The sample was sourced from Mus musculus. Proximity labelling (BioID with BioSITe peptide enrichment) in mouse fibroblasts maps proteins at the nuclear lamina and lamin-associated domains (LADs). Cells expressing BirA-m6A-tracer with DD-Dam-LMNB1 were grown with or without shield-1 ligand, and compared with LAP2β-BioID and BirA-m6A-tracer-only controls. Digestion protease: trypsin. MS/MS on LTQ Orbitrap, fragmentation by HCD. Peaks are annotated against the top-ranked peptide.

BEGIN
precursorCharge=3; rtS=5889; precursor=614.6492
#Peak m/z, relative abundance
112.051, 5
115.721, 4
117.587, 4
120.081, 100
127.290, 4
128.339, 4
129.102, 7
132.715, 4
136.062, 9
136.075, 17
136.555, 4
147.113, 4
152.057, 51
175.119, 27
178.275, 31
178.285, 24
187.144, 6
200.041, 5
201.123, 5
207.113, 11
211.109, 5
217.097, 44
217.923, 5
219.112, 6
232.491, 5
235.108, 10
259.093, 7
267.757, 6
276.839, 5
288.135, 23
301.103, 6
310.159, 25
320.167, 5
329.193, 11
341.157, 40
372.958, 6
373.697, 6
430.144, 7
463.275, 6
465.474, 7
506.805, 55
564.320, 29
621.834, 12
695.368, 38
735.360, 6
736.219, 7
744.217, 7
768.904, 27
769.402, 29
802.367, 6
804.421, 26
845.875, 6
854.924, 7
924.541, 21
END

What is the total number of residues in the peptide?
Length: 16 residues.

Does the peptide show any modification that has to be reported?
The answer is no.

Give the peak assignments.
175.12: y1 +R | 329.19: y3 +PG | 506.81: y9(2+) | 564.32: y10(2+) +D | 621.83: y11(2+) +D | 695.37: y12(2+) +F | 768.90: y13(2+) +F | 804.42: y14(2+) +A | 235.11: b2 +FS | 924.54: y8-NH3 | 217.10: b2-H2O | 288.14: b3-H2O | 207.11: a2 | 219.11: AF internal | 120.08: imm. F | 769.40: y13(2+) iso1

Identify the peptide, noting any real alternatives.
FSAFFDDAPVFRIPGR
How sure: 0.99
Not ruled out: -